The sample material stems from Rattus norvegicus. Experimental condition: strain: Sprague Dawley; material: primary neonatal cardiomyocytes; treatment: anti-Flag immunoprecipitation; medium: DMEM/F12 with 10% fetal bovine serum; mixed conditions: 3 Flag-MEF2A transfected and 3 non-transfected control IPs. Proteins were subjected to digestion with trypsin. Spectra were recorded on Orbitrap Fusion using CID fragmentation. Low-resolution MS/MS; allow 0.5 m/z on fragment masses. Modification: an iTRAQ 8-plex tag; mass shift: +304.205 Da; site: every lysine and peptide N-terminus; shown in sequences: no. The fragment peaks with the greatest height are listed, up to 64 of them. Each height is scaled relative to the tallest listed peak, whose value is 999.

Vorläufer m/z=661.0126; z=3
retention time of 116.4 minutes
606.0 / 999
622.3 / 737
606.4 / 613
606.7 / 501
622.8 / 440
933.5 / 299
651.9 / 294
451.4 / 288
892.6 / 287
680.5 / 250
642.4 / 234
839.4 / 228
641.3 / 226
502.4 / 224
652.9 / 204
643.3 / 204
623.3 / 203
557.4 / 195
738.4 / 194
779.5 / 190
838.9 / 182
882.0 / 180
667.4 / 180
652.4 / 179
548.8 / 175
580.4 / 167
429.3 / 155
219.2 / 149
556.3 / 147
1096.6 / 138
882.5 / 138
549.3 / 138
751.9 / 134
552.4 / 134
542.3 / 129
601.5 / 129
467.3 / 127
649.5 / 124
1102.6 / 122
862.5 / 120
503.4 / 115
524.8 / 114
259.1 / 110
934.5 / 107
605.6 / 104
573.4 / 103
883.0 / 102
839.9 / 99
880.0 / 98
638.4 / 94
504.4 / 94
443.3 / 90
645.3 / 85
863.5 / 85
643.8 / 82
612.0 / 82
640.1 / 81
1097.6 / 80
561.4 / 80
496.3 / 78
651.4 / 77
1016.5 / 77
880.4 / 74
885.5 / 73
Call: VVDLMAYM[+15.9949]ASKE
P(correct): 90%
Close rivals: none found
Modified residues: oxidation on M8
Elemental formula: C73[13C]14H145N19[15N]2O26S2
Error: -18.2 ppm
Matched intensity: 22%
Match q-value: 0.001
Measured neutral mass: 1980.016 Da
Fragment ions: y2 580.4, y3 667.4, y4 738.4, y5 885.5, y5²⁺ 443.3, y6²⁺ 524.8, b5 862.5, b6 933.5, b6²⁺ 467.3, b7 1096.6, b7²⁺ 548.8, b8²⁺ 622.3, b5 isotope 863.5, b6 isotope 934.5, b7 isotope 1097.6